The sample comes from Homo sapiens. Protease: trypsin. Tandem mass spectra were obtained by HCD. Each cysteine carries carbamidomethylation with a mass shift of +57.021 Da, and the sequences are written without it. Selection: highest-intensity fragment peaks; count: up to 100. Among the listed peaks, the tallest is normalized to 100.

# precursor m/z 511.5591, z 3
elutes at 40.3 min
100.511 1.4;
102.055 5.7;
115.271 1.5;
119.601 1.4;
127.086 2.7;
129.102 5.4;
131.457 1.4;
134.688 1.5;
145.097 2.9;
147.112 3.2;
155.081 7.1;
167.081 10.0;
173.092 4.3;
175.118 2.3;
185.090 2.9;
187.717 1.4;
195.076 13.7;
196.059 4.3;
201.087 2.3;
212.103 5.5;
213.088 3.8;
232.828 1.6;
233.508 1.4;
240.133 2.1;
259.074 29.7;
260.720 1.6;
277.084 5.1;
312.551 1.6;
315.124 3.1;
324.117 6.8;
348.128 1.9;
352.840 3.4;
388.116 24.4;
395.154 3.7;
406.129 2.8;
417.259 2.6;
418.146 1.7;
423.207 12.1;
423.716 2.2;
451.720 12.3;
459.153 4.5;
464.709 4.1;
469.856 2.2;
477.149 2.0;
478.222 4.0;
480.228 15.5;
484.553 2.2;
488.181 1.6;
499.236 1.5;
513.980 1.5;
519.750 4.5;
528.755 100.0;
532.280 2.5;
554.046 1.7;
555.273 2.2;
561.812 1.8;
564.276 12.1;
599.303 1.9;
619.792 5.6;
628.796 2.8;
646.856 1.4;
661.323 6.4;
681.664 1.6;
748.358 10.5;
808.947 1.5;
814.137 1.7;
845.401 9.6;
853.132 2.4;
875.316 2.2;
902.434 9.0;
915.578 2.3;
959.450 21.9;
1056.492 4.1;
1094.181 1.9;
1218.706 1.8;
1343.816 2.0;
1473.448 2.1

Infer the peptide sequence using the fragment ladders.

The precursor appears at m/z 511.5591 with charge 3+; its neutral mass is 1531.655 Da.

Starting from water plus a proton (19.018), the y series reads from the C-terminus:
y1 147.112: +128.094 = K
y? 417.259: +270.147 = a gap consistent with N + R
y? 532.280: +115.021 = D
y? 661.323: +129.043 = E
y? 748.358: +87.035 = S
y? 845.401: +97.043 = P
y? 902.434: +57.033 = G
y? 959.450: +57.016 = G
y? 1056.492: +97.042 = P
Beyond the last y ion, up to the whole peptide (MH+): 476.17 = a gap of unknown composition

b series, reading in from the N-terminus, initial value a proton (1.007):
b2 277.084: +276.077 = a gap consistent with E + M(+15.99)
b3 406.129: +129.045 = E

The complement of y 1056.492 lies 71.05 from b 406.129: A

What the steps support is [276.077]EAPGGPSED[270.147]K; they leave the rest open.

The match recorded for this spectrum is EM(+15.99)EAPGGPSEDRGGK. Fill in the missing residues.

The gap of 276.077 is EM(+15.99), calculated 276.078.
The gap of 270.147 is RGG, calculated 270.144.
Calculated mass 1531.657 Da; observed 1531.655 Da.

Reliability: very high, 99%
Assignments: 102.055 a1, 127.086 PG-CO internal, 129.102 y1-H2O, 147.112 y1, 155.081 PG internal, 167.081 PS-H2O internal, 173.092 EA-CO internal, 185.090 PS internal, 201.087 EA internal, 212.103 PGG internal, 213.088 b2-CH4SO, 259.074 b2-H2O, 277.084 b2, 388.116 b3-H2O, 406.129 b3, 417.259 y4, 423.207 y8++, 451.720 y9++, 459.153 b4-H2O, 480.228 y10++, 519.750 y11-H2O++, 528.755 y11++, 532.280 y5, 555.273 y12-H2O++, 564.276 y12++, 619.792 y13-H2O++, 628.796 y13++, 661.323 y6, 748.358 y7, 845.401 y8, 902.434 y9, 959.450 y10, 1056.492 y11